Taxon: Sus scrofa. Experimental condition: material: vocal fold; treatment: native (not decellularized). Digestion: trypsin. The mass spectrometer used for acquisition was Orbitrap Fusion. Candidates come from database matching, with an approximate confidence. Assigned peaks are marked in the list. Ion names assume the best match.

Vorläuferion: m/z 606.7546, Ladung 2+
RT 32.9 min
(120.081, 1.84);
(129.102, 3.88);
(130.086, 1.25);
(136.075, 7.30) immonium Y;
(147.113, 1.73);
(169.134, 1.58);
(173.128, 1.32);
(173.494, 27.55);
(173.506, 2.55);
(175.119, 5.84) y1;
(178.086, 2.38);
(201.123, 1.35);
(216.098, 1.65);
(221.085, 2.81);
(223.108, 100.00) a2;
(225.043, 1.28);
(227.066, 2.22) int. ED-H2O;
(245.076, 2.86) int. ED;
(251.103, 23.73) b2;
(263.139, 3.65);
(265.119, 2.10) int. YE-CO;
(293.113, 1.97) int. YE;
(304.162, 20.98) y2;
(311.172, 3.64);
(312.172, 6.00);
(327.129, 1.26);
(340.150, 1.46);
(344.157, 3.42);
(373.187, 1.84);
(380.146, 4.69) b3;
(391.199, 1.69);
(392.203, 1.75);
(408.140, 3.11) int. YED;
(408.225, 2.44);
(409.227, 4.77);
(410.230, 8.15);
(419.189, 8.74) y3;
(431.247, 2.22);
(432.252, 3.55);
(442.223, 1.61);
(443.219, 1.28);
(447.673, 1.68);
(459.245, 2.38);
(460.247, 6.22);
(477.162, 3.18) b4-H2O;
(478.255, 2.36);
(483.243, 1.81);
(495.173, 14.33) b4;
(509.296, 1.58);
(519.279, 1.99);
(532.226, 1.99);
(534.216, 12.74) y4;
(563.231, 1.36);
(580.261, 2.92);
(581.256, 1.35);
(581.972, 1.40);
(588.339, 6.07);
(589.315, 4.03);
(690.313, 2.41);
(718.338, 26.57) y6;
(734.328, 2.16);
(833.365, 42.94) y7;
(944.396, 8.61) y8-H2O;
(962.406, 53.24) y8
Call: SYEDIADDER
How sure: confident, 99%
Mods: none | Elemental formula: C49H73N13O23 | Monoisotopic mass: 1211.4942 Da | Error: +0.3 ppm | Explained intensity: 71% | Backbone bonds with an ion: 7 of 9 | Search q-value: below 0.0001 | Observed mass: 1211.495 Da